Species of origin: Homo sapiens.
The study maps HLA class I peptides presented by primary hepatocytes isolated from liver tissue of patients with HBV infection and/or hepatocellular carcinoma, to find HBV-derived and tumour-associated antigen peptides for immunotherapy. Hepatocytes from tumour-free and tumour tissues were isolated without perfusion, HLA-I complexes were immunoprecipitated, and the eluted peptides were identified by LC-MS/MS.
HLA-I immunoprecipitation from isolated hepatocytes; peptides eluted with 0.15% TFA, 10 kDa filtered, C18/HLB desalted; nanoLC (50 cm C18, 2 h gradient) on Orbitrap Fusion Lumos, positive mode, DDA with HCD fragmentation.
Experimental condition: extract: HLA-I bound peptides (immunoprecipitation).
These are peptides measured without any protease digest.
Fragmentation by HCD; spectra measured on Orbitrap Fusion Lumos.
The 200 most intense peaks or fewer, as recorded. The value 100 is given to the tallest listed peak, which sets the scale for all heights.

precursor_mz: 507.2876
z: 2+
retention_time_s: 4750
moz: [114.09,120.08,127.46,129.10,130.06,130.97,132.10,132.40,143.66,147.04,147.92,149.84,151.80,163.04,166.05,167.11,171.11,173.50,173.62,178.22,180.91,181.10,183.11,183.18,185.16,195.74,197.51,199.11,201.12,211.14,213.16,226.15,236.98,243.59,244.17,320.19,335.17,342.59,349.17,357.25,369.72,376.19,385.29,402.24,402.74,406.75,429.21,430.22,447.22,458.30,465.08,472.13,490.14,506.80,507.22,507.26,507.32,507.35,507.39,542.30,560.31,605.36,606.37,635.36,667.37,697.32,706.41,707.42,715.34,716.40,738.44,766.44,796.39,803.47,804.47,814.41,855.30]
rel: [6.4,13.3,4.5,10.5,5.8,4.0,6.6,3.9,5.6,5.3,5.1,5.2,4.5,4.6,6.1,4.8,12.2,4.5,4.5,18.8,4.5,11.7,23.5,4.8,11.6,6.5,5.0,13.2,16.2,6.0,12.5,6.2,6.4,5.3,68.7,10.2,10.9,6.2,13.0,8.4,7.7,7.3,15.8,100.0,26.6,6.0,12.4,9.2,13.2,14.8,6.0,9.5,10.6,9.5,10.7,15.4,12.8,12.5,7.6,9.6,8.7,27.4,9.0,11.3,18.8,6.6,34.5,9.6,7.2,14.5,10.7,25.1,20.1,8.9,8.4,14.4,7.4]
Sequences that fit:
1. [Gln->pyro-Glu]-QVPTFTIPK (very strong, 99%)
Modified residues: cyclisation to pyroglutamate on the N-terminus; Formula: C49H76N10O13; Calculated mass: 1012.5593 Da; Precursor mass error: +1.3 ppm; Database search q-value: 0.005; Protein: Apolipoprotein B-100 (APOB, P04114); Observed mass: 1012.561 Da
Fragment matches: 120.08 -> immonium F, 129.10 -> y1-18, 183.11 -> a2, 226.15 -> y2-18, 244.17 -> y2, 357.25 -> y3, 402.24 -> y7^2, 402.74 -> y7^2 iso1, 447.22 -> internal-PTFT, 458.30 -> y4, 560.31 -> internal-PTFTI, 605.36 -> y5, 606.37 -> y5 iso1, 706.41 -> y6, 707.42 -> y6 iso1, 803.47 -> y7, 804.47 -> y7 iso1